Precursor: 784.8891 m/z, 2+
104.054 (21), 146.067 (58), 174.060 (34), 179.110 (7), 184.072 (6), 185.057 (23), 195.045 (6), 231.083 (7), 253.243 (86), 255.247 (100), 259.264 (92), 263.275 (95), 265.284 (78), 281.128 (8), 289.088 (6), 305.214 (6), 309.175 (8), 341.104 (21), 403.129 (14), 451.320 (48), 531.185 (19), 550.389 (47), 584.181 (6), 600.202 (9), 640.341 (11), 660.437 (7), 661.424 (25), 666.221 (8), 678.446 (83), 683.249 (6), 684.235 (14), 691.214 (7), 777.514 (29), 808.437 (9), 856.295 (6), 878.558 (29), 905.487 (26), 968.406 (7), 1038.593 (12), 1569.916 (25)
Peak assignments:
451.320,y1
550.389,y2
678.446,y3
777.514,y4
878.558,y5
1038.593,y6
174.060,b1
289.088,b2
403.129,b3
531.185,b4
691.214,b5
660.437,y3-18
661.424,y3-17
104.054,Imm-M
305.214,cleaved tag
Top hit: [+42.0106]-MDNQC[+57.0215]TVQVK[+304.2071] (99%)
Mods: acetylation on the N-terminus, carbamidomethylation on C5 and a TMTpro tag on K10 | Molecular formula: C58[13C]7H110N16[15N]2O22S2 | Precursor error: -1.4 ppm | Cleavages seen: 9 of 9 | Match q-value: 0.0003 | Source protein: Myeloid/lymphoid or mixed-lineage leukemia; translocated to, 1 (Mllt1, A0A3L7HN76) | Position in protein: 1-10 | Neutral mass: 1567.764 Da | Order taken from the database: none

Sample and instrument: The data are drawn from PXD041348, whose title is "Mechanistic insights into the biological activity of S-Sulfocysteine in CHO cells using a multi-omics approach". The sample is from Cricetulus griseus. Conditions of this sample: run type: fraction series; strain: CHO-K1 GS; material: cells; extract: tryptic peptides, high pH reversed-phase fraction; fraction: fraction 1. The digestion used trypsin. Spectra were acquired on timsTOF Pro.